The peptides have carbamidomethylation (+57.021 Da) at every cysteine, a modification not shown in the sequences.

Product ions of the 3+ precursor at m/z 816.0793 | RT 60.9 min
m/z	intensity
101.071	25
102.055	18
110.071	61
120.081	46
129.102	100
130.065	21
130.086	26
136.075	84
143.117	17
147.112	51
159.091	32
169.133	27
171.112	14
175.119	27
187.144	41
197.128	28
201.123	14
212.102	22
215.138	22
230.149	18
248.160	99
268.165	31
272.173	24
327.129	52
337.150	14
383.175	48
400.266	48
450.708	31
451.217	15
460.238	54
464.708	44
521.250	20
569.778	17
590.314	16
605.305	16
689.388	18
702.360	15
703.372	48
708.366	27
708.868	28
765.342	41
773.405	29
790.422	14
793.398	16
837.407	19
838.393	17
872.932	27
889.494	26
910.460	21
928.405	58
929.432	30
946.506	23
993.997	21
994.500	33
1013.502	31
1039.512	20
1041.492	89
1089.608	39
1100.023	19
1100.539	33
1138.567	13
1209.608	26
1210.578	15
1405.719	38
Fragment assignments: [(147.112, "y1+ +K"), (248.160, "y2+ +T"), (460.238, "y4+ +PD"), (702.360, "y6+ +IE"), (773.405, "y7+ +A"), (910.460, "y8+ +H"), (1039.512, "y9+ +E"), (1209.608, "y11+ +AV"), (605.305, "y11++"), (1405.719, "y13+ +PV"), (703.372, "y13++"), (765.342, "b7+"), (383.175, "b7++"), (928.405, "b8+ +Y"), (464.708, "b8++"), (1041.492, "b9+ +I"), (521.250, "b9++"), (569.778, "b10++ +P"), (837.407, "b15++"), (872.932, "b16++ +A"), (993.997, "b18++ +IE"), (1100.023, "b20++ +PD"), (129.102, "y1-H2O+"), (130.086, "y1-NH3+"), (230.149, "y2-H2O+"), (1013.502, "a9+"), (143.117, "internal-VA-CO"), (169.133, "internal-PV-CO"), (171.112, "internal-VA"), (197.128, "internal-PV"), (268.165, "internal-PVA"), (102.055, "immonium E"), (110.071, "immonium H"), (136.075, "immonium Y"), (994.500, "b18++ M+1")]
Possible identities:
1) RHPGMADYIPVAVEHAIEPDTK (prob. 0.99)
Modified residues: none; Monoisotopic mass: 2445.2111 Da; Precursor mass error: +2.0 ppm; Matched intensity: 64%; Backbone bonds with an ion: 12 of 21; Species: Homo sapiens; Neutral mass: 2445.216 Da; Order not fixed by the main ion series: R1-D7, A12-V13, I17-E18, P19-D20

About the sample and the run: Organism of origin: Homo sapiens. Conditions of this sample: material: ejaculated spermatozoa. The enzyme used for digestion was trypsin. The spectra were recorded with HCD fragmentation.